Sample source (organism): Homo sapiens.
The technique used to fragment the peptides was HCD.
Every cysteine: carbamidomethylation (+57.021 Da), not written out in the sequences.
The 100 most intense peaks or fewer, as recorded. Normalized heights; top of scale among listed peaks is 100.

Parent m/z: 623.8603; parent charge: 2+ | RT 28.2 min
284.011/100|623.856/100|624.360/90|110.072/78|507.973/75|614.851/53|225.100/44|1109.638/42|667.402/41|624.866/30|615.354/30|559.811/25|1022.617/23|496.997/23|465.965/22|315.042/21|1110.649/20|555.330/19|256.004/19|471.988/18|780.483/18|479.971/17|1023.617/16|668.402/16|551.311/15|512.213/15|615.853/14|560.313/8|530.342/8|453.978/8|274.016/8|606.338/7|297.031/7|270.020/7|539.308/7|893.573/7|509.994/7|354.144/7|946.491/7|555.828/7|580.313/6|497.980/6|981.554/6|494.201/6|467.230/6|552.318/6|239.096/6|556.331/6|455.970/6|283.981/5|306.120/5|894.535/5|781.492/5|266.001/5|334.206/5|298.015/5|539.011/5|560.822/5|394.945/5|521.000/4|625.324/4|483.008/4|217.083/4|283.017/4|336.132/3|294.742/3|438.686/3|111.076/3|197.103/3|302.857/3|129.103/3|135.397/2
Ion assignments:
| m/z | ion |
|---|---|
| 623.856 | prec^2 |
| 624.360 | prec^2 13C |
| 110.072 | Imm-H |
| 614.851 | prec-H2O^2 |
| 225.100 | b2 |
| 1109.638 | y9 |
| 667.402 | y5 |
| 624.866 | prec^2 13C2 |
| 615.354 | prec-H2O^2 13C |
| 1022.617 | y8 |
| 1110.649 | y9 13C |
| 555.330 | y9^2 |
| 780.483 | y6 |
| 1023.617 | y8 13C |
| 668.402 | y5 13C |
| 615.853 | prec-H2O^2 13C2 |
| 530.342 | y4 |
| 893.573 | y7 |
| 354.144 | b3 |
| 555.828 | y9^2 13C |
| 580.313 | b5 |
| 467.230 | b4 |
| 552.318 | a5 |
| 556.331 | y9^2 13C2 |
| 781.492 | y6 13C |
| 334.206 | y5^2 |
| 217.083 | int(SE) |
| 336.132 | b3-H2O |
| 111.076 | Imm-H 13C |
| 197.103 | a2 |
| 129.103 | y1-H2O |
Candidate peptides:
1. HSELIHNLRK, probability 99%
Modified residues: none
Theoretical neutral mass: 1245.6942 Da
Intensity explained: 58%
Cleavages seen: 6 of 9
From protein: Protein-L-isoaspartate(D-aspartate) O-methyltransferase (PCMT1, P22061)
Species: Homo sapiens